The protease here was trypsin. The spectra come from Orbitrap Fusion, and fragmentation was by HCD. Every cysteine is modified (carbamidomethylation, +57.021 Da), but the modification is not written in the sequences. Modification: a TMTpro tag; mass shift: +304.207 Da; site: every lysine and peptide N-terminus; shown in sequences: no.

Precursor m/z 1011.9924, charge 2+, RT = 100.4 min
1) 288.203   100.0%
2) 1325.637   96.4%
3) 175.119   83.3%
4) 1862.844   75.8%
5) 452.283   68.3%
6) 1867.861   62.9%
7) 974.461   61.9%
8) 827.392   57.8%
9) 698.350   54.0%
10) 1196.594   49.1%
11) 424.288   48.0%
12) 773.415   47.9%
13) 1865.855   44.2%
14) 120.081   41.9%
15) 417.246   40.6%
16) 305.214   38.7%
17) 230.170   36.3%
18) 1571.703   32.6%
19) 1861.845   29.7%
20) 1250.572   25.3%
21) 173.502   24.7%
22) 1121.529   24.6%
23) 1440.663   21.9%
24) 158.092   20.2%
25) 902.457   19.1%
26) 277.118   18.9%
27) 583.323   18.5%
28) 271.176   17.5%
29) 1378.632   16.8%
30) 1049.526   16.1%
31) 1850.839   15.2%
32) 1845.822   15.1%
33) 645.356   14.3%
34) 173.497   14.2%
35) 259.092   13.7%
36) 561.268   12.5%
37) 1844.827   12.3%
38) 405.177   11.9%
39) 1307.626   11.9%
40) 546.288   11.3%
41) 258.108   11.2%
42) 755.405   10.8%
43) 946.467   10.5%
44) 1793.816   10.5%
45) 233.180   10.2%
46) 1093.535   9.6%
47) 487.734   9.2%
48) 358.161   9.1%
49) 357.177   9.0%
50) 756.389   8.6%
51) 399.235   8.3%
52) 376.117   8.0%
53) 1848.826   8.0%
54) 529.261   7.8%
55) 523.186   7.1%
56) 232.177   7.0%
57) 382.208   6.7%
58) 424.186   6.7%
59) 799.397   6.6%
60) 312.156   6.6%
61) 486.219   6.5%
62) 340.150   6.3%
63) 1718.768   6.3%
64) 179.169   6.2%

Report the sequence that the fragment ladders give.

The 2+ precursor at m/z 1011.9924 corresponds to a neutral mass of 2021.970 Da.

y series | from C-terminus | start H2O + H+ (19.018):
y1 175.119: +156.101 = R
y2 288.203: +113.084 = L/I
y3 417.246: +129.043 = E
y4 546.288: +129.042 = E
y5 645.356: +99.068 = V
y6 773.415: +128.059 = Q
y7 902.457: +129.042 = E
y8 1049.526: +147.069 = F
y9 1196.594: +147.068 = F
y10 1325.637: +129.043 = E
y11 1440.663: +115.026 = D
y12 1571.703: +131.040 = M
Delta mass, final y ion to intact peptide (MH+): 451.27 = F with the terminal +304.21

With a proton (1.007) as the starting point, the b ladder from the N-terminus reads:
b1 452.283: +451.276 = F with the terminal +304.21
b2 583.323: +131.040 = M
b3 698.350: +115.027 = D
b4 827.392: +129.042 = E
b5 974.461: +147.069 = F
b6 1121.529: +147.068 = F
b7 1250.572: +129.043 = E
b8 1378.632: +128.060 = Q

The peptide that matches is FMDEFFEQVEEIR, with a calculated mass of 2021.973 Da. The steps do not tell L from I, so the letters chosen there are not shown by the ladders.

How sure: very strong, 99%
Matched peaks: y1 at 175.12; y2 at 288.20; y3 at 417.25; y4 at 546.29; y5 at 645.36; y6 at 773.42; y7 at 902.46; y8 at 1049.53; y9 at 1196.59; y10 at 1325.64; y11 at 1440.66; y12 at 1571.70; b1 at 452.28; b2 at 583.32; b3 at 698.35; b4 at 827.39; b5 at 974.46; b6 at 1121.53; b7 at 1250.57; b8 at 1378.63; y1-NH3 at 158.09; y2-NH3 at 271.18; y3-H2O at 399.24; y4-NH3 at 529.26; y6-H2O at 755.41; y6-NH3 at 756.39; y10-H2O at 1307.63; b11-NH3 at 1718.77; a1 at 424.29; a4 at 799.40; a5 at 946.47; a6 at 1093.54; int(EQ) at 258.11; int(EE) at 259.09; int(EF) at 277.12; int(VEE-H2O) at 340.15; int(EQV) at 357.18; int(VEE) at 358.16; int(MDE) at 376.12; int(FEQ) at 405.18; int(EFF) at 424.19; int(EQVE) at 486.22; int(MDEF) at 523.19; Imm-F at 120.08; intact tag at 305.21